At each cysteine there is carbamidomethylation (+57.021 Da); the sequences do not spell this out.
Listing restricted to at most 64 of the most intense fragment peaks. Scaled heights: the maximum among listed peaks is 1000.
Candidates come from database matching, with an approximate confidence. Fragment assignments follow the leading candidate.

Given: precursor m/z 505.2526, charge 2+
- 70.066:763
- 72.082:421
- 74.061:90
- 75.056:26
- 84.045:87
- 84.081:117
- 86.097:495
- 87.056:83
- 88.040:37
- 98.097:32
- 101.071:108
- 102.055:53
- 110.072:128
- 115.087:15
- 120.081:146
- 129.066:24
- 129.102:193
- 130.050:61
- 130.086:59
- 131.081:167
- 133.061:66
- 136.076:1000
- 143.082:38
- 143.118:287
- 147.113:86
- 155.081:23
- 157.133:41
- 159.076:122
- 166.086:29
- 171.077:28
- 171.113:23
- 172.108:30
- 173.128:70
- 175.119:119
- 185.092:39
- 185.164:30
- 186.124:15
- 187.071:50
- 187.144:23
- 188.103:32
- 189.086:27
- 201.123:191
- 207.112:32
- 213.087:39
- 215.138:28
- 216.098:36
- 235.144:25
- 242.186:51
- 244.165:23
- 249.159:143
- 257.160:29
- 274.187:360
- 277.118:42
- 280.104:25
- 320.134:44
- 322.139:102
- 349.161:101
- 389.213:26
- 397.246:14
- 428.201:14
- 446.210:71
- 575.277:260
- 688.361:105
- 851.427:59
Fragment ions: 175.119 = y1 +R; 274.187 = y2 +V; 389.213 = y3 +D; 575.277 = y5 +GE; 688.361 = y6 +I; 851.427 = y7 +Y; 159.076 = b2 +SA; 322.139 = b3 +Y; 257.160 = y2-NH3; 131.081 = a2; 143.118 = int IG-CO; 171.113 = int IG; 187.071 = int GE; 72.082 = Imm-V; 84.045 = Imm-E-H2O; 86.097 = Imm-L/I; 88.040 = Imm-D; 102.055 = Imm-E; 136.076 = Imm-Y
Sequence: SAYIGEDVR, probability 99%
Modified residues: none; Formula: C43H68N12O16; Matched intensity: 54%; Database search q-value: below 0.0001

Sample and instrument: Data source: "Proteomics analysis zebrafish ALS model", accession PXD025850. Source organism: Danio rerio. Sample conditions: material: whole larvae; time: 6 days post fertilization. Proteolysis was carried out with trypsin. Acquisition instrument: Q Exactive.